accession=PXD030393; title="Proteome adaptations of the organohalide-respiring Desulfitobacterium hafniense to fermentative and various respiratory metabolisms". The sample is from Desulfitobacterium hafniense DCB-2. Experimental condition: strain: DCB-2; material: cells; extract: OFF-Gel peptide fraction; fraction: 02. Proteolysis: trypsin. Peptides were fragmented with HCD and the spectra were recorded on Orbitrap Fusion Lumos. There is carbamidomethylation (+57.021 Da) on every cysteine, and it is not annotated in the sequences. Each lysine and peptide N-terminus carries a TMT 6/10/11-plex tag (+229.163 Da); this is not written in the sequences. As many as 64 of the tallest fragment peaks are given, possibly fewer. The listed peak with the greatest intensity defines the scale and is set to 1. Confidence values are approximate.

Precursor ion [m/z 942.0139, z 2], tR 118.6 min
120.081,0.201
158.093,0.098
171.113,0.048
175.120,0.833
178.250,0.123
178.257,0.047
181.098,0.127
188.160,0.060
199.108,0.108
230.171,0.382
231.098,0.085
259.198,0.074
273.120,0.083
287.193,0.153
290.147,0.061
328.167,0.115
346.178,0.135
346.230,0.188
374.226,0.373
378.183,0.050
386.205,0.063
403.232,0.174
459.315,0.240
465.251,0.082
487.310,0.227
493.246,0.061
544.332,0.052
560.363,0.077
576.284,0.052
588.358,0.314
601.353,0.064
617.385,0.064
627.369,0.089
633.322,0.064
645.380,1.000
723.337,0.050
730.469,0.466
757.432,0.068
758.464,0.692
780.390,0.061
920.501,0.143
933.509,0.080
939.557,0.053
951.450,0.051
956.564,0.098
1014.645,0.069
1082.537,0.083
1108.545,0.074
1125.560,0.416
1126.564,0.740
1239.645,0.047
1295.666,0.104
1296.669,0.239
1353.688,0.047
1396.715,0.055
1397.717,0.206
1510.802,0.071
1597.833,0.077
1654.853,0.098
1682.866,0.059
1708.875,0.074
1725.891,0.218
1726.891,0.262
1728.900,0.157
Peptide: GSLTGIPTFFTELDR (prob. 99%)
Mods: only the fixed ones
Formula: C83[13C]4H136N19[15N]O26
Monoisotopic mass: 1882.0039 Da
Error: +5.0 ppm
Explained intensity: 69%
Taxon: Desulfitobacterium hafniense
Neutral mass: 1882.013 Da
Residues the ladder does not order: P7-T8, T11-E12
Fragment matches: b5 645.380 | y1 175.120 | b6 758.464 | a6 730.469 | y9 1125.560 | cleaved tag 230.171 | b2 374.226 | b4 588.358 | a3 459.315 | b3 487.310 | Imm-F 120.081 | a2 346.230 | y3 403.232 | b1 287.193 | internal PTF 346.178 | internal PT-H2O 181.098 | internal PTF-H2O 328.167 | internal PT 199.108 | y11 1295.666 | b8 956.564 | y1-NH3 158.093 | b5-H2O 627.369 | internal TE 231.098 | y2-NH3 273.120 | a4 560.363 | a1 259.198 | y9-NH3 1108.545 | a5 617.385 | y5 633.322 | y3-NH3 386.205 | internal PTFF 493.246 | y6 780.390 | y2 290.147 | y12 1396.715 | internal PTFFTE 723.337 | internal GI 171.113